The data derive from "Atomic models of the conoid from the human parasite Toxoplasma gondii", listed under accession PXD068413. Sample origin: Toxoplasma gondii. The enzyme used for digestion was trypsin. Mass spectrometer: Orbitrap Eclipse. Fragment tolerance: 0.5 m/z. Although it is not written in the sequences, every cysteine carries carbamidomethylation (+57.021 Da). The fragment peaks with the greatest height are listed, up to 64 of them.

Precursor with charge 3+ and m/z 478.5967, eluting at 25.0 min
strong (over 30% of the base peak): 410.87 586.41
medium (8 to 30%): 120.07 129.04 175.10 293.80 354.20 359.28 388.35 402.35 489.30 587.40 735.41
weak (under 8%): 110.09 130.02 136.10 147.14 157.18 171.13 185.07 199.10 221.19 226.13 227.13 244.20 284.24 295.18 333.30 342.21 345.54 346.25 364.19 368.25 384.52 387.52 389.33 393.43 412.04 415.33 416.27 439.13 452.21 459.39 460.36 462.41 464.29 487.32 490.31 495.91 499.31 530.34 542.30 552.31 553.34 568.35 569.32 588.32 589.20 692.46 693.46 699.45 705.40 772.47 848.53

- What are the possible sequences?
  #1 KDDKTFIPTNVR 99%

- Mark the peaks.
  175.10: y1; 388.35: y3; 489.30: y4; 586.41: y5; 293.80: y5++; 699.45: y6; 244.20: b2; 487.32: b4; 735.41: b6; 368.25: b6++; 848.53: b7; 157.18: y1-H2O; 568.35: y5-H2O; 569.32: y5-NH3; 226.13: b2-H2O; 359.28: b3 or b6-H2O++; 120.07: imm(F); 490.31: y4 13C; 587.40: y5 13C

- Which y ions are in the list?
  y1, y3, y4, y5 and y6.

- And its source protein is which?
  Uncharacterized protein (TGME49_222350, S8GJP0), residues 24 to 35.

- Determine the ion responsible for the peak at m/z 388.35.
  The peak at m/z 388.35 belongs to y3, i.e. the last 3 residues (NVR), charge 1+.